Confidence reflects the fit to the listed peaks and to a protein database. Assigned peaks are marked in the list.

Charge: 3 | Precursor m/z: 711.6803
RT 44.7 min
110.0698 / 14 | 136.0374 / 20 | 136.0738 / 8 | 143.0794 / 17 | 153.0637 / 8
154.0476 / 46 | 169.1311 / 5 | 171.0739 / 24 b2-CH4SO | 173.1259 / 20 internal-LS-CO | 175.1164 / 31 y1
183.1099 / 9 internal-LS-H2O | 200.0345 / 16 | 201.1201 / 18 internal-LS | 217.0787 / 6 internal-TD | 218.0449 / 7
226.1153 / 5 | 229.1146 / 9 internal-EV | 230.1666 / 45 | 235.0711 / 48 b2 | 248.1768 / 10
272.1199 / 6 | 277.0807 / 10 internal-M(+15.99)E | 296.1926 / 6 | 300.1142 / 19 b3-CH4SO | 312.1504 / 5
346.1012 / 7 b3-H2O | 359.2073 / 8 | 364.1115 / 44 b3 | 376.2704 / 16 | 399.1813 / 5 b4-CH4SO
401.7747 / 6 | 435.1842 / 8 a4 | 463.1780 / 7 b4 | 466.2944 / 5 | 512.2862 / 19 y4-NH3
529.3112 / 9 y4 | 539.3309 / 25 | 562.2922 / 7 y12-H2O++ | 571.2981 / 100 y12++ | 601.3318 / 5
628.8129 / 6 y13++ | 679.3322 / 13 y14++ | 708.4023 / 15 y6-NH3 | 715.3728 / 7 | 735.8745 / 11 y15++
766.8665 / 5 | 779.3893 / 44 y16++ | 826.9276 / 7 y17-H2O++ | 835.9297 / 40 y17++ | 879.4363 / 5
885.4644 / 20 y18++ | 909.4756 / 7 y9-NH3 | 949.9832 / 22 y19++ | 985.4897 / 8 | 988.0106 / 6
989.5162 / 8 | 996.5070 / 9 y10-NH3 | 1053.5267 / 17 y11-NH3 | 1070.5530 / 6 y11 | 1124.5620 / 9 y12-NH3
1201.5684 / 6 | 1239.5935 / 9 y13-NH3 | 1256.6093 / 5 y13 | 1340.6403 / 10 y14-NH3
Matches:
* SM(+15.99)EVLSITDAGSGGSPVPTRR, 99%
Mods: oxidation on M2
Theoretical neutral mass: 2132.0532 Da
Mass error: -16.0 ppm
Share of listed intensity explained: 67%
Protein: Serine/threonine-protein kinase BRSK1 (Brsk1, Q5RJI5)
Residues: 399-419
Organism: Mus musculus
Measured neutral mass: 2132.019 Da
Order not shown by the fragments: S1-M2, G11-V17, P18-R20

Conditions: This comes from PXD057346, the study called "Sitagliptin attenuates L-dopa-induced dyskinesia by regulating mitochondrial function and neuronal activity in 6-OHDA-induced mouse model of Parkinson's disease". The sample is from Mus musculus. Recorded for this sample: run type: fraction series; material: striatum; mixed conditions: vehicle + L-dopa and sitagliptin + L-dopa; fraction: fraction 01. Proteins were proteolysed with trypsin. Instrument: Orbitrap Exploris 240 (fragmentation by HCD).